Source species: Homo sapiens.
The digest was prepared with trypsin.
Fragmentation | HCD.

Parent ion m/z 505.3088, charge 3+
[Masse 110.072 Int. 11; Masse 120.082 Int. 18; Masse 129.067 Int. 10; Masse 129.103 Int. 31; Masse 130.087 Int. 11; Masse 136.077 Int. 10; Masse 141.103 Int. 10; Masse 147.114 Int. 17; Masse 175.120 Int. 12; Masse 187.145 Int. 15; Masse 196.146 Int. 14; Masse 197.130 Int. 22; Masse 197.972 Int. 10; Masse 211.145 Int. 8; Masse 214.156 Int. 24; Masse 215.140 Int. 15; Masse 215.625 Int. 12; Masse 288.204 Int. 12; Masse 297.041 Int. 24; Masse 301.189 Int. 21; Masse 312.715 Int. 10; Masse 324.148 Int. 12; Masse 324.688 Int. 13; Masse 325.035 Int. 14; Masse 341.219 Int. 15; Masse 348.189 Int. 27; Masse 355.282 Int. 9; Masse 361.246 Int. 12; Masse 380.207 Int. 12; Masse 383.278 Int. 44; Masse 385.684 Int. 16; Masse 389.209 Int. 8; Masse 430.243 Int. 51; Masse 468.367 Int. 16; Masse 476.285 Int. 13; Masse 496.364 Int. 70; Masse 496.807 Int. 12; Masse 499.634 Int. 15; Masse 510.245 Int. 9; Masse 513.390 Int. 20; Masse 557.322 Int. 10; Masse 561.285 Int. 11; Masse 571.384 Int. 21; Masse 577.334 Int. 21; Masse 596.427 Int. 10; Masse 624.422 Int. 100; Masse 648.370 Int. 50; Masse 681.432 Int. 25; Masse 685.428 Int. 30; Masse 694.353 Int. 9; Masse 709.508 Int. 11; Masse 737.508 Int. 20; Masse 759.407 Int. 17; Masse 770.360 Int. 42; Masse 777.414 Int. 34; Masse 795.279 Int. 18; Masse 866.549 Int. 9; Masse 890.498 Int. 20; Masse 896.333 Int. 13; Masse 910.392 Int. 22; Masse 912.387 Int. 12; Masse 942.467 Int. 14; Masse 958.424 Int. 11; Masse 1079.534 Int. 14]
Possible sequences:
- RLLLQLEATKNSK | near certain
PTMs: none | Formula: C66H120N20O20 | Monoisotopic mass: 1512.8988 Da | Mass error: +3.8 ppm | Backbone bonds with an ion: 9 of 12 | From protein: Dynactin subunit 2 (DCTN2, Q13561) | Measured neutral mass: 1512.905 Da | Residues whose order the peaks leave open: R1-L3, N11-S12
Matched peaks: 129.10 y1-H2O, 130.09 y1-NH3, 147.11 y1, 301.19 int. ATK, 312.72 b5^2, 324.69 y6^2, 348.19 y3, 355.28 a3, 380.21 y7-H2O^2, 383.28 b3, 389.21 y7^2, 468.37 a4, 476.29 y4, 496.36 b4, 499.63 prec-NH3^3, 557.32 y10-H2O^2, 577.33 y5, 596.43 a5, 624.42 b5, 648.37 y6, 709.51 a6, 737.51 b6, 759.41 y7-H2O, 777.41 y7, 866.55 b7, 890.50 y8